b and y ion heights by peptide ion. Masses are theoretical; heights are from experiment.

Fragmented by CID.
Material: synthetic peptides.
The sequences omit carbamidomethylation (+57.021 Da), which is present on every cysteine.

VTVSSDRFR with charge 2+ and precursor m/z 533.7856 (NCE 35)
mass=175.119, height=0.08 (y1)
mass=201.123, height=0.12 (b2)
mass=297.161, height=0.01 (y4 2+)
mass=300.192, height=0.01 (b3)
mass=322.187, height=0.24 (y2)
mass=340.677, height=0.04 (y5 2+)
mass=373.196, height=0.01 (b7 2+)
mass=384.193, height=0.10 (y6 2+)
mass=387.224, height=0.06 (b4)
mass=433.728, height=0.25 (y7 2+)
mass=446.730, height=0.01 (b8 2+)
mass=474.256, height=0.01 (b5)
mass=478.288, height=1.00 (y3)
mass=484.251, height=0.28 (y8 2+)
mass=589.283, height=0.18 (b6)
mass=593.315, height=0.02 (y4)
mass=680.347, height=0.05 (y5)
mass=745.384, height=0.12 (b7)
mass=767.379, height=0.08 (y6)
mass=866.448, height=0.05 (y7)
mass=892.452, height=0.15 (b8)
mass=967.496, height=0.01 (y8)

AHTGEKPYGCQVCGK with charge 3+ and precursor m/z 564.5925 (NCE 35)
mass=184.090, height=0.01 (b4 2+)
mass=204.134, height=0.01 (y2)
mass=209.103, height=0.18 (b2)
mass=310.151, height=0.04 (b3)
mass=364.165, height=0.02 (y3)
mass=376.165, height=0.01 (y6 2+)
mass=442.717, height=0.01 (b8 2+)
mass=463.233, height=0.01 (y4)
mass=471.227, height=0.01 (b9 2+)
mass=496.215, height=0.01 (b5)
mass=534.734, height=0.18 (y9 2+)
mass=551.243, height=0.01 (b10 2+)
mass=591.292, height=0.01 (y5)
mass=615.272, height=0.01 (b11 2+)
mass=624.310, height=0.01 (b6)
mass=663.302, height=0.01 (y11 2+)
mass=664.806, height=0.01 (b12 2+)
mass=691.813, height=0.45 (y12 2+)
mass=742.337, height=1.00 (y13 2+)
mass=744.822, height=0.02 (b13 2+)
mass=751.323, height=0.01 (y6)
mass=773.332, height=0.03 (b14 2+)
mass=808.344, height=0.03 (y7)
mass=810.867, height=0.01 (y14 2+)
mass=884.426, height=0.01 (b8)
mass=941.448, height=0.01 (b9)
mass=971.407, height=0.01 (y8)
mass=1068.460, height=0.05 (y9)
mass=1101.478, height=0.01 (b10)
mass=1196.555, height=0.01 (y10)

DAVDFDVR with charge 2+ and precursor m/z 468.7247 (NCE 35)
mass=175.119, height=0.02 (y1)
mass=187.071, height=0.29 (b2)
mass=274.187, height=0.09 (y2)
mass=286.140, height=0.30 (b3)
mass=326.158, height=0.01 (y5 2+)
mass=375.693, height=0.23 (y6 2+)
mass=389.214, height=0.09 (y3)
mass=401.167, height=0.11 (b4)
mass=411.211, height=0.02 (y7 2+)
mass=536.283, height=0.19 (y4)
mass=548.235, height=0.05 (b5)
mass=651.310, height=1.00 (y5)
mass=663.262, height=0.06 (b6)
mass=750.378, height=0.46 (y6)
mass=762.330, height=0.03 (b7)
mass=821.415, height=0.01 (y7)

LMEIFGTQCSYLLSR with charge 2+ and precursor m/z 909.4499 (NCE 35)
mass=262.151, height=0.05 (y2)
mass=374.174, height=0.18 (b3)
mass=375.235, height=0.14 (y3)
mass=449.726, height=0.01 (y7 2+)
mass=487.258, height=0.12 (b4)
mass=488.319, height=0.20 (y4)
mass=564.279, height=0.01 (y9 2+)
mass=592.790, height=0.01 (y10 2+)
mass=634.327, height=0.16 (b5)
mass=651.382, height=0.11 (y5)
mass=666.324, height=0.11 (y11 2+)
mass=691.348, height=0.05 (b6)
mass=722.866, height=0.12 (y12 2+)
mass=738.414, height=0.16 (y6)
mass=787.388, height=0.15 (y13 2+)
mass=792.396, height=0.07 (b7)
mass=898.445, height=0.31 (y7)
mass=920.455, height=0.04 (b8)
mass=1026.504, height=0.31 (y8)
mass=1080.485, height=0.06 (b9)
mass=1127.551, height=0.23 (y9)
mass=1167.517, height=0.14 (b10)
mass=1184.573, height=1.00 (y10)
mass=1330.581, height=0.10 (b11)
mass=1331.641, height=0.73 (y11)
mass=1443.665, height=0.11 (b12)
mass=1444.725, height=0.18 (y12)
mass=1556.749, height=0.13 (b13)
mass=1573.768, height=0.04 (y13)
mass=1643.781, height=0.03 (b14)

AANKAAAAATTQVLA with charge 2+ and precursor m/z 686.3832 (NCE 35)
mass=203.139, height=0.02 (y2)
mass=257.124, height=0.01 (b3)
mass=302.207, height=0.04 (y3)
mass=335.188, height=0.01 (b8 2+)
mass=385.219, height=0.02 (b4)
mass=421.230, height=0.01 (b10 2+)
mass=430.266, height=0.09 (y4)
mass=456.257, height=0.07 (b5)
mass=471.754, height=0.02 (b11 2+)
mass=527.294, height=0.19 (b6)
mass=531.314, height=0.11 (y5)
mass=535.783, height=0.18 (b12 2+)
mass=558.325, height=0.03 (y12 2+)
mass=585.317, height=0.65 (b13 2+)
mass=598.331, height=0.35 (b7)
mass=615.346, height=0.14 (y13 2+)
mass=632.361, height=0.58 (y6)
mass=641.859, height=1.00 (b14 2+)
mass=650.865, height=0.17 (y14 2+)
mass=669.368, height=0.54 (b8)
mass=703.398, height=0.11 (y7)
mass=740.405, height=0.42 (b9)
mass=774.436, height=0.16 (y8)
mass=841.453, height=0.19 (b10)
mass=845.473, height=0.05 (y9)
mass=916.510, height=0.03 (y10)
mass=942.500, height=0.05 (b11)
mass=987.547, height=0.01 (y11)
mass=1070.559, height=0.10 (b12)
mass=1115.642, height=0.01 (y12)
mass=1169.627, height=0.10 (b13)
mass=1229.685, height=0.01 (y13)
mass=1282.711, height=0.01 (b14)

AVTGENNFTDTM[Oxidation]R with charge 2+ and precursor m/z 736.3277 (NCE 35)
mass=272.160, height=0.04 (b3)
mass=322.154, height=0.05 (y2)
mass=329.182, height=0.01 (b4)
mass=423.202, height=0.20 (y3)
mass=450.698, height=0.01 (y7 2+)
mass=458.225, height=0.07 (b5)
mass=507.719, height=0.01 (y8 2+)
mass=538.229, height=0.37 (y4)
mass=572.240, height=0.08 (y9 2+)
mass=572.267, height=0.08 (b6)
mass=600.751, height=0.10 (y10 2+)
mass=639.277, height=0.57 (y5)
mass=651.275, height=1.00 (y11 2+)
mass=686.310, height=0.09 (b7)
mass=700.809, height=0.05 (y12 2+)
mass=786.345, height=0.29 (y6)
mass=833.379, height=0.15 (b8)
mass=900.388, height=0.24 (y7)
mass=934.427, height=0.09 (b9)
mass=1014.431, height=0.33 (y8)
mass=1049.453, height=0.13 (b10)
mass=1143.474, height=0.06 (y9)
mass=1150.501, height=0.02 (b11)
mass=1200.495, height=0.18 (y10)
mass=1297.536, height=0.03 (b12)
mass=1301.543, height=0.09 (y11)

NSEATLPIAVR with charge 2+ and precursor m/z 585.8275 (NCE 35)
mass=175.119, height=0.02 (y1)
mass=202.082, height=0.12 (b2)
mass=274.187, height=0.03 (y2)
mass=278.184, height=0.01 (y5 2+)
mass=331.125, height=0.13 (b3)
mass=334.726, height=0.01 (y6 2+)
mass=345.224, height=0.05 (y3)
mass=385.250, height=0.05 (y7 2+)
mass=402.162, height=0.13 (b4)
mass=420.769, height=0.01 (y8 2+)
mass=458.309, height=0.02 (y4)
mass=485.290, height=0.11 (y9 2+)
mass=503.210, height=0.11 (b5)
mass=528.806, height=0.02 (y10 2+)
mass=555.361, height=1.00 (y5)
mass=616.294, height=0.29 (b6)
mass=668.445, height=0.30 (y6)
mass=713.346, height=0.01 (b7)
mass=769.493, height=0.48 (y7)
mass=826.430, height=0.02 (b8)
mass=840.530, height=0.43 (y8)
mass=897.468, height=0.02 (b9)
mass=969.573, height=0.15 (y9)
mass=996.536, height=0.05 (b10)
mass=1056.605, height=0.01 (y10)

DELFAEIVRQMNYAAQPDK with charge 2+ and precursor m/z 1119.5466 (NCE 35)
mass=358.161, height=0.02 (b3)
mass=359.193, height=0.31 (y3)
mass=487.251, height=0.04 (y4)
mass=505.229, height=0.02 (b4)
mass=519.240, height=0.01 (y9 2+)
mass=537.285, height=0.01 (b9 2+)
mass=558.288, height=0.10 (y5)
mass=576.266, height=0.02 (b5)
mass=583.269, height=0.01 (y10 2+)
mass=601.314, height=0.02 (b10 2+)
mass=629.325, height=0.14 (y6)
mass=661.320, height=0.02 (y11 2+)
mass=705.309, height=0.05 (b6)
mass=723.856, height=0.04 (b12 2+)
mass=767.396, height=0.06 (y13 2+)
mass=792.389, height=0.11 (y7)
mass=805.388, height=0.12 (b13 2+)
mass=818.393, height=0.06 (b7)
mass=831.917, height=0.04 (y14 2+)
mass=840.906, height=0.03 (b14 2+)
mass=867.436, height=0.06 (y15 2+)
mass=876.425, height=0.03 (b15 2+)
mass=906.432, height=0.11 (y8)
mass=917.461, height=0.04 (b8)
mass=940.970, height=0.09 (y16 2+)
mass=988.980, height=0.05 (b17 2+)
mass=997.512, height=0.29 (y17 2+)
mass=1037.472, height=0.09 (y9)
mass=1046.494, height=0.04 (b18 2+)
mass=1062.033, height=0.67 (y18 2+)
mass=1073.563, height=0.18 (b9)
mass=1165.531, height=0.06 (y10)
mass=1201.621, height=0.10 (b10)
mass=1321.632, height=0.16 (y11)
mass=1332.662, height=0.22 (b11)
mass=1420.700, height=0.10 (y12)
mass=1446.705, height=0.21 (b12)
mass=1533.784, height=0.05 (y13)
mass=1609.768, height=0.25 (b13)
mass=1662.827, height=0.04 (y14)
mass=1680.805, height=0.25 (b14)
mass=1733.864, height=0.04 (y15)
mass=1751.842, height=0.38 (b15)
mass=1879.901, height=1.00 (b16)
mass=1880.932, height=0.54 (y16)
mass=1976.953, height=0.01 (b17)
mass=1994.016, height=0.01 (y17)

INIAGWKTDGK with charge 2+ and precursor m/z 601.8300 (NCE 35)
mass=204.134, height=0.26 (y2)
mass=228.134, height=0.53 (b2)
mass=319.161, height=0.04 (y3)
mass=341.218, height=0.30 (b3)
mass=392.229, height=0.01 (b7 2+)
mass=396.206, height=0.01 (y7 2+)
mass=412.255, height=0.10 (b4)
mass=420.209, height=0.19 (y4)
mass=431.725, height=0.06 (y8 2+)
mass=442.753, height=0.01 (b8 2+)
mass=469.277, height=0.05 (b5)
mass=488.267, height=0.30 (y9 2+)
mass=500.267, height=0.04 (b9 2+)
mass=545.288, height=0.35 (y10 2+)
mass=548.304, height=0.23 (y5)
mass=655.356, height=0.18 (b6)
mass=734.383, height=0.21 (y6)
mass=783.451, height=0.02 (b7)
mass=791.405, height=0.84 (y7)
mass=862.442, height=1.00 (y8)
mass=884.499, height=0.09 (b8)
mass=975.526, height=0.43 (y9)
mass=999.526, height=0.81 (b9)
mass=1056.547, height=0.06 (b10)
mass=1089.569, height=0.01 (y10)

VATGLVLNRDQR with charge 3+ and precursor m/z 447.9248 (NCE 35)
mass=152.092, height=0.01 (y2 2+)
mass=171.113, height=0.29 (b2)
mass=175.119, height=0.01 (y1)
mass=209.606, height=0.01 (y3 2+)
mass=272.160, height=0.06 (b3)
mass=287.656, height=0.01 (y4 2+)
mass=303.178, height=1.00 (y2)
mass=329.182, height=0.01 (b4)
mass=418.204, height=0.02 (y3)
mass=442.266, height=0.01 (b5)
mass=462.785, height=0.03 (b9 2+)
mass=520.298, height=0.08 (b10 2+)
mass=535.807, height=0.47 (y9 2+)
mass=541.334, height=0.06 (b6)
mass=574.306, height=0.01 (y4)
mass=584.328, height=0.01 (b11 2+)
mass=621.849, height=0.31 (y11 2+)
mass=654.419, height=0.01 (b7)
mass=688.349, height=0.01 (y5)
mass=768.461, height=0.02 (b8)
mass=801.433, height=0.01 (y6)
mass=924.562, height=0.01 (b9)

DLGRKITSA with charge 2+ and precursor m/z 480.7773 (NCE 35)
mass=177.087, height=0.05 (y2)
mass=229.118, height=0.04 (b2)
mass=260.160, height=0.02 (y5 2+)
mass=278.135, height=0.04 (y3)
mass=286.140, height=0.01 (b3)
mass=338.211, height=0.01 (y6 2+)
mass=342.214, height=0.02 (b6 2+)
mass=366.722, height=0.11 (y7 2+)
mass=391.219, height=0.02 (y4)
mass=392.737, height=0.07 (b7 2+)
mass=423.264, height=1.00 (y8 2+)
mass=436.253, height=0.10 (b8 2+)
mass=442.241, height=0.04 (b4)
mass=519.314, height=0.02 (y5)
mass=570.336, height=0.06 (b5)
mass=675.415, height=0.01 (y6)
mass=683.420, height=0.14 (b6)
mass=732.436, height=0.12 (y7)
mass=784.468, height=0.04 (b7)
mass=871.500, height=0.01 (b8)

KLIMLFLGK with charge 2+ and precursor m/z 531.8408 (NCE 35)
mass=204.134, height=0.07 (y2)
mass=242.186, height=0.08 (b2)
mass=289.189, height=0.01 (y5 2+)
mass=300.201, height=0.01 (b5 2+)
mass=317.218, height=0.07 (y3)
mass=355.270, height=0.07 (b3)
mass=411.251, height=0.01 (y7 2+)
mass=430.277, height=0.01 (b7 2+)
mass=464.287, height=0.19 (y4)
mass=467.793, height=0.02 (y8 2+)
mass=486.311, height=0.08 (b4)
mass=577.371, height=0.16 (y5)
mass=599.395, height=0.10 (b5)
mass=708.411, height=0.44 (y6)
mass=746.463, height=0.07 (b6)
mass=821.495, height=1.00 (y7)
mass=859.547, height=0.12 (b7)
mass=916.569, height=0.06 (b8)
mass=934.579, height=0.79 (y8)

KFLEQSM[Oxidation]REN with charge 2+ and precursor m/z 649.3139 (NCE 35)
mass=262.103, height=0.02 (y2)
mass=276.171, height=0.07 (b2)
mass=367.198, height=0.03 (b6 2+)
mass=389.255, height=0.06 (b3)
mass=418.204, height=0.10 (y3)
mass=455.190, height=0.07 (y7 2+)
mass=518.297, height=0.25 (b4)
mass=518.766, height=0.25 (b8 2+)
mass=565.240, height=0.15 (y4)
mass=583.287, height=1.00 (b9 2+)
mass=585.266, height=0.33 (y9 2+)
mass=652.272, height=0.01 (y5)
mass=733.388, height=0.09 (b6)
mass=780.331, height=0.31 (y6)
mass=880.423, height=0.08 (b7)
mass=909.373, height=0.32 (y7)
mass=1022.457, height=0.32 (y8)
mass=1036.524, height=0.10 (b8)
mass=1165.567, height=0.07 (b9)
mass=1169.526, height=0.43 (y9)